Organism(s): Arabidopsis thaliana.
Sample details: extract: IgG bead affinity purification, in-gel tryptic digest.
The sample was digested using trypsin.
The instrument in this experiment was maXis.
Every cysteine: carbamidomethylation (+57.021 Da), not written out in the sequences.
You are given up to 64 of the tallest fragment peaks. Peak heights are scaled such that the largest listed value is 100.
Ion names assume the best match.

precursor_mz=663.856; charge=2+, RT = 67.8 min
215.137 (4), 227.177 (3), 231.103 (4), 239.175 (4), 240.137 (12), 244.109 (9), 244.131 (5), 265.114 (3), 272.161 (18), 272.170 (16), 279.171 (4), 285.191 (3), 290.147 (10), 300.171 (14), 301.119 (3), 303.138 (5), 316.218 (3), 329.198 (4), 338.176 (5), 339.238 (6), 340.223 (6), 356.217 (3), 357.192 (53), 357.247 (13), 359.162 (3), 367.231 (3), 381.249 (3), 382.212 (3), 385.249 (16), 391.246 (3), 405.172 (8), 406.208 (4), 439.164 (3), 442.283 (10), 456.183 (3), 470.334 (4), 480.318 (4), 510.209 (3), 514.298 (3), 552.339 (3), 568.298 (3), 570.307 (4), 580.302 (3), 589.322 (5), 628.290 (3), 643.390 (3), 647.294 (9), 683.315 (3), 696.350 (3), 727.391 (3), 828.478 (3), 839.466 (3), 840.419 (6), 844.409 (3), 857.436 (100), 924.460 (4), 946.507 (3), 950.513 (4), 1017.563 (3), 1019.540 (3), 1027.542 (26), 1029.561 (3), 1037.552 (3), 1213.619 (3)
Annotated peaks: 857.44 y7, 357.19 b3, 1027.54 y9, 300.17 b2, 290.15 y2, 647.29 y5, 244.11 int WG, 405.17 y3, 840.42 y7-NH3, 329.20 a3, 1213.62 y10, 227.18 int LL, 1019.54 b9-H2O, 568.30 int PLLED, 381.25 int GIPL, 1037.55 b9, 356.22 int LLE
Suggested sequence: IWGIPLLEDDR (confidence 99%)
Molecular formula: C61H95N15O18; Cleavages seen: 7 of 10; Neutral mass: 1325.697 Da; Order not shown by the fragments: P5-L6, L7-E8, D10-R11